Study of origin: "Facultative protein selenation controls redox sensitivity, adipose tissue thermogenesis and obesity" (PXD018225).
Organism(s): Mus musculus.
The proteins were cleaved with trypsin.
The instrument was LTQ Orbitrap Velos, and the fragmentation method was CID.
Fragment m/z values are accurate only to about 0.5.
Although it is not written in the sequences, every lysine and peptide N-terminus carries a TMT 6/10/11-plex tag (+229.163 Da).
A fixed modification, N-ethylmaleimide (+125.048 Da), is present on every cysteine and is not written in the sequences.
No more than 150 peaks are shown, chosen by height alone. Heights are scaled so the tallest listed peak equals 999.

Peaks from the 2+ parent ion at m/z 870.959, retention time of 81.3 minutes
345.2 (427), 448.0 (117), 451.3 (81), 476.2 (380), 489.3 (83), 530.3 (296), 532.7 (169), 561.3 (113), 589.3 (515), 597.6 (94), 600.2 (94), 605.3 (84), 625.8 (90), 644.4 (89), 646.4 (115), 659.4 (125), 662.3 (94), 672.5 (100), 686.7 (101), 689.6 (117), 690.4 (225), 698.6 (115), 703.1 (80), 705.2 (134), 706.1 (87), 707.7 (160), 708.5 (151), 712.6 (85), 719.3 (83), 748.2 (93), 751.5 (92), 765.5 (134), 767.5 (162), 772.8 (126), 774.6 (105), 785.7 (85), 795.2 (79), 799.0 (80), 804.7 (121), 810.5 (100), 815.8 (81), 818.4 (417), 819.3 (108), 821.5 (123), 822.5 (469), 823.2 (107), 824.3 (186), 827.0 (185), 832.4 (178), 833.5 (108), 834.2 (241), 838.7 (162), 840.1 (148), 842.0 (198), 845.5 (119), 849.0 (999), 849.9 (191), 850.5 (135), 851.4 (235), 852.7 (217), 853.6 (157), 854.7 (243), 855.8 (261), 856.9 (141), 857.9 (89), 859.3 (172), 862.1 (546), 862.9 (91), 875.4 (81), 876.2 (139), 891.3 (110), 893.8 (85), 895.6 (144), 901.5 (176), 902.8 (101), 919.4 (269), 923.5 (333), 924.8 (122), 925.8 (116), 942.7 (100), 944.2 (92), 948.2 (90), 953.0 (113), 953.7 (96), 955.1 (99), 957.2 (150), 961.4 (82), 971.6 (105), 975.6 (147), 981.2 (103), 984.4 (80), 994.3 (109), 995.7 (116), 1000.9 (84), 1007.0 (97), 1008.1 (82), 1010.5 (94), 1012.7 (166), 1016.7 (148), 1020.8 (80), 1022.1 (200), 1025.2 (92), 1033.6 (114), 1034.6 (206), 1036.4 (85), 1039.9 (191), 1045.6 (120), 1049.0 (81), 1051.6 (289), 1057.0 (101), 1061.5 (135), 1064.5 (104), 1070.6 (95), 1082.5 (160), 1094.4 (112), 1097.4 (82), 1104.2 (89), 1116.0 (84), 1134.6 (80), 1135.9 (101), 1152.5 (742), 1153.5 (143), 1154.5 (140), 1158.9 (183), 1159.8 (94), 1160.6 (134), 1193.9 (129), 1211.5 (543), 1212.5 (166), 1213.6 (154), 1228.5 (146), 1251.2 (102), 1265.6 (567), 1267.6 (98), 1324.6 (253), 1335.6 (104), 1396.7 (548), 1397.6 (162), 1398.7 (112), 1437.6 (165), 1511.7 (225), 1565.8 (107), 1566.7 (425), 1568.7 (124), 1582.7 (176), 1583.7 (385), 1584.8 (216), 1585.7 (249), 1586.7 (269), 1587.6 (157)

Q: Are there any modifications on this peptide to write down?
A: No reportable modification.

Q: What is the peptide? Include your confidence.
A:
1. DMLTQTYELIER 99%

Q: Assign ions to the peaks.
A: {"530.3": "y4", "659.4": "y5", "822.5": "y6", "923.5": "y7", "1051.6": "y8", "1152.5": "y9", "1265.6": "y10", "1396.7": "y11", "345.2": "b1", "476.2": "b2", "589.3": "b3", "690.4": "b4", "818.4": "b5", "919.4": "b6", "1082.5": "b7", "1211.5": "b8", "1324.6": "b9", "1437.6": "b10", "1566.7": "b11", "1064.5": "b7-H2O", "561.3": "a3", "662.3": "a4", "862.1": "parent-H2O++", "819.3": "b5 13C", "1153.5": "y9 13C", "1212.5": "b8 13C", "1397.6": "y11 13C"}

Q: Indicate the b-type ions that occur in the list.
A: b1, b2, b3, b4, b5, b6, b7, b8, b9, b10 and b11.

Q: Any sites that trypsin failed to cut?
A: There are none.

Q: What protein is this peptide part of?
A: General transcription factor 3C polypeptide 1 (Gtf3c1, Q8K284), residues 370 to 381.